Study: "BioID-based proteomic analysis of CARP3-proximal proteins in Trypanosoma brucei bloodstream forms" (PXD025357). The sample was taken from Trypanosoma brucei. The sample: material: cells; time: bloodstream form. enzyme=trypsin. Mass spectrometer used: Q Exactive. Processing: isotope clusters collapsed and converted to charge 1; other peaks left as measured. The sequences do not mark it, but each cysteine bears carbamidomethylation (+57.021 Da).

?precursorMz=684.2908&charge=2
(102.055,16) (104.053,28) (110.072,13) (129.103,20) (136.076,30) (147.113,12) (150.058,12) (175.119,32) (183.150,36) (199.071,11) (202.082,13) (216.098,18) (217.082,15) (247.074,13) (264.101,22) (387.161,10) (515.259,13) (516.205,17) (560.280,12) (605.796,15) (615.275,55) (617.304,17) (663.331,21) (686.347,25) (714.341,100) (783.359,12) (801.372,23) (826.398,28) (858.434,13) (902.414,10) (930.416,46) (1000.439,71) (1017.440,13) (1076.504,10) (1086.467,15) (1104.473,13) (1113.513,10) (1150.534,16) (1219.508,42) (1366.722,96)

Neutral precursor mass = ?
The value is 1366.567 Da, the product of (m/z − 1.00728) and 2.

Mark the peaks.
150.058 is y1, 264.101 is y2, 387.161 is b3, 516.205 is b4, 615.275 is b5, 714.341 is b6, 801.372 is b7, 930.416 is b8, 1017.440 is b9, 1104.473 is b10, 247.074 is y2-NH3, 783.359 is b7-H2O, 1086.467 is b10-H2O, 686.347 is a6, 199.071 is internal SE-H2O, 202.082 is internal SN, 217.082 is internal SE, 102.055 is Imm-E, 104.053 is Imm-M

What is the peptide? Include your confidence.
RDDEVVSESSNM, near certain

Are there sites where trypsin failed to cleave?
The missed-cleavage count is 1, with no cut after R1.

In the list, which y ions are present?
y1 and y2.

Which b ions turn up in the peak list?
b3, b4, b5, b6, b7, b8, b9 and b10.

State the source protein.
UDP-N-acetylglucosamine diphosphorylase (Tb11.02.0120, Q386Q8), residues 534 to 545.